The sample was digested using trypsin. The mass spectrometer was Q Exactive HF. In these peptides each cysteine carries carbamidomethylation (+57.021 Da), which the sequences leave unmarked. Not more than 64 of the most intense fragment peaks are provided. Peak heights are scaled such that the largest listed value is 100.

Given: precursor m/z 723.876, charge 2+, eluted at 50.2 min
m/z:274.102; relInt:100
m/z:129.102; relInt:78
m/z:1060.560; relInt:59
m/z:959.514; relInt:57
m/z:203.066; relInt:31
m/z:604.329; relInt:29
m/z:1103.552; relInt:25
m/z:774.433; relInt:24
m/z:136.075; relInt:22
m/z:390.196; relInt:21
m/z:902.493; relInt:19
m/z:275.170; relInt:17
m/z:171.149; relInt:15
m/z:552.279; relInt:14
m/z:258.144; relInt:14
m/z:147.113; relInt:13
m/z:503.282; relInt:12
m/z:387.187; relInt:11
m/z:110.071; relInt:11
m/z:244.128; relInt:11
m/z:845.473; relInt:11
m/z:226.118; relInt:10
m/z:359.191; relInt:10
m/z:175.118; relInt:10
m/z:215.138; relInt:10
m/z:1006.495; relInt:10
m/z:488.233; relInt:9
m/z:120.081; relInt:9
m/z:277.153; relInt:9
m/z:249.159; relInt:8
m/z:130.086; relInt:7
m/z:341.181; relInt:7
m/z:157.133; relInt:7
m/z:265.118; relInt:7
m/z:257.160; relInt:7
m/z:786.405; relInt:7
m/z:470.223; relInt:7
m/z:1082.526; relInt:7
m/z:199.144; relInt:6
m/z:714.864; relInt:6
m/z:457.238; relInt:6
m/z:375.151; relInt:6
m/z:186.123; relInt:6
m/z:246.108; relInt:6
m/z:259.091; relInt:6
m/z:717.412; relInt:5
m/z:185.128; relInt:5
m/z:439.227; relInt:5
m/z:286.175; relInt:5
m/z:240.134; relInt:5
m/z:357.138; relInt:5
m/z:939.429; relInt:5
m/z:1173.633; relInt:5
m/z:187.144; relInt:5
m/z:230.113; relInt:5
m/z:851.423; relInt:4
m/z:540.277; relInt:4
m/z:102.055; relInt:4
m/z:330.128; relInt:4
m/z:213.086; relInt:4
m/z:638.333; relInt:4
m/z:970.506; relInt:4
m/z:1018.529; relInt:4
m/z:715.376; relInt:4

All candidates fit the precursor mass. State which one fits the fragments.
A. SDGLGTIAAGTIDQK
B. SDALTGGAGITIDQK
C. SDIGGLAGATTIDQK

Best fit: B

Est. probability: 99%
Peak labels: 147.113 is y(1) | 275.170 is y(2) | 390.196 is y(3) | 503.282 is y(4) | 604.329 is y(5) | 717.412 is y(6) | 774.433 is y(7) | 845.473 is y(8) | 902.493 is y(9) | 959.514 is y(10) | 1060.560 is y(11) | 203.066 is b(2) | 274.102 is b(3) | 387.187 is b(4) | 488.233 is b(5) | 129.102 is y(1)-18 | 130.086 is y(1)-17 | 257.160 is y(2)-18 | 258.144 is y(2)-17 | 470.223 is b(5)-18 | 246.108 is a(3) | 359.191 is a(4) | 714.864 is prec-18^2 | 157.133 is int AL-28 | 185.128 is int AL | 187.144 is int LT-28 | 215.138 is int LT | 286.175 is int ALT